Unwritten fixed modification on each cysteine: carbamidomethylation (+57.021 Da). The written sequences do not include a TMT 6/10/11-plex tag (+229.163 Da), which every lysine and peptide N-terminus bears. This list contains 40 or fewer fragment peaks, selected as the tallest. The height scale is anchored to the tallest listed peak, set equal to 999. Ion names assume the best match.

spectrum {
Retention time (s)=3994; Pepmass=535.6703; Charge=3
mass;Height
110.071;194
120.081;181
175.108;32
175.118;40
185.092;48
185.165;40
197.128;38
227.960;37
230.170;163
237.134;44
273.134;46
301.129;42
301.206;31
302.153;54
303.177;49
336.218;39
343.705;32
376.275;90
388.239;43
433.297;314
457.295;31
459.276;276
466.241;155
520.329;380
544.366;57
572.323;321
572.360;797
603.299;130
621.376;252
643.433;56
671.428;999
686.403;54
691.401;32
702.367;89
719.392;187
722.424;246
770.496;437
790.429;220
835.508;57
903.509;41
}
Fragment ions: y1 +K 376.275, y2 +G 433.297, y3 +S 520.329, y4 +T 621.376, y5 +T 722.424, y6 +I 835.508, b1 +A 301.206, b2 +S 388.239, b3 +A 459.276, b4 +I 572.360, b5 +V 671.428, b6 +V 770.496, a4 544.366, a5 643.433, intact tag 230.170
What it could be:
- ASAIVVITTSGK [very high, 99%]
Modifications: only the fixed ones
Monoisotopic mass: 1603.9915 Da
Error: -1.5 ppm
Backbone bonds with an ion: 11 of 11
Source protein: Pyruvate kinase (Pyk, O62619)
Taxon: Drosophila melanogaster
Residues whose order the peaks leave open: none

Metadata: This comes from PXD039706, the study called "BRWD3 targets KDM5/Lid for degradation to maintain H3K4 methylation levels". Sample species: Drosophila melanogaster. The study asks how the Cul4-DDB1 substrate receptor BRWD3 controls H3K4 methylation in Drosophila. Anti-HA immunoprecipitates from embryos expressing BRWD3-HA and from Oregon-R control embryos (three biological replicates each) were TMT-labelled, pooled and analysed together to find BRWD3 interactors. 18-24 h embryos lysed in NP40 buffer; anti-HA magnetic bead IP; methanol/chloroform precipitation, trypsin digestion, TMT10plex labelling, pooled; MudPIT (C18/SCX) nanoLC-MS/MS with data-dependent HCD on Orbitrap. Experimental condition: material: embryos; time: 18-24 h after egg laying; extract: anti-HA immunoprecipitation; mixed conditions: BRWD3-HA IP and Oregon-R control IP, 3 replicates each. Proteolysis was carried out with trypsin. Acquired on Orbitrap Fusion with HCD.